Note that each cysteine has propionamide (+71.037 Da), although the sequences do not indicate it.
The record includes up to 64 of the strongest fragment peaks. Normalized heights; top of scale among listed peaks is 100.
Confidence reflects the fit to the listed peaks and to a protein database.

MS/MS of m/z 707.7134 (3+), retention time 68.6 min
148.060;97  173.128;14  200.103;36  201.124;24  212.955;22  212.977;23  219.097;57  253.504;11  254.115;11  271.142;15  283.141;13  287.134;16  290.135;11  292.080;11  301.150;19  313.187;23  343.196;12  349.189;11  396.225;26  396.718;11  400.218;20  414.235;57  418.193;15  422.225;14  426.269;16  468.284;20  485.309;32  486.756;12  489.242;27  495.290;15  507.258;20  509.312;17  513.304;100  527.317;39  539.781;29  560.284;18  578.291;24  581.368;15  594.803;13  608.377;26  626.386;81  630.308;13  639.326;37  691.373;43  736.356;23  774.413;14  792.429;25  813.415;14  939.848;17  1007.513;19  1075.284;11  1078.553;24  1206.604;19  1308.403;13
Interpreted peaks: 148.060 [y1] | 219.097 [y2] | 290.135 [y3] | 418.193 [y4] | 201.124 [b2] | 400.218 [b5] | 513.304 [b6] | 626.386 [b7] | 495.290 [b6-H2O] | 608.377 [b7-H2O] | 173.128 [a2] | 485.309 [a6] | 200.103 [int(GAA)] | 271.142 [int(AQA)] | 287.134 [int(SQA)] | 301.150 [int(TGAA)] | 313.187 [int(GAAL)] | 343.196 [int(GTAL)] | 349.189 [int(PPPG)] | 507.258 [int(PPPGGT)]
Sequence: VTGAALIPPPGGTALTSQAQAAE
Confidence: highly likely, 90%
Alternative assignments: -
Elemental formula: C92H153N25O32
Monoisotopic mass: 2120.1113 Da
Explained intensity: 48%
Bond coverage: 8 of 22
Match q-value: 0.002
Organism: Bos taurus
Precursor neutral mass: 2120.118 Da

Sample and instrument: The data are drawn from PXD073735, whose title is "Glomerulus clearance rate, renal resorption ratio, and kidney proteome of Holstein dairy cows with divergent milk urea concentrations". organism=Bos taurus. Sample conditions: strain: German Holstein; material: kidney cortex and medulla; medium: total mixed ration, 15% crude protein. Protease for the digest: trypsin. What were the spectra measured on? Q Exactive HF.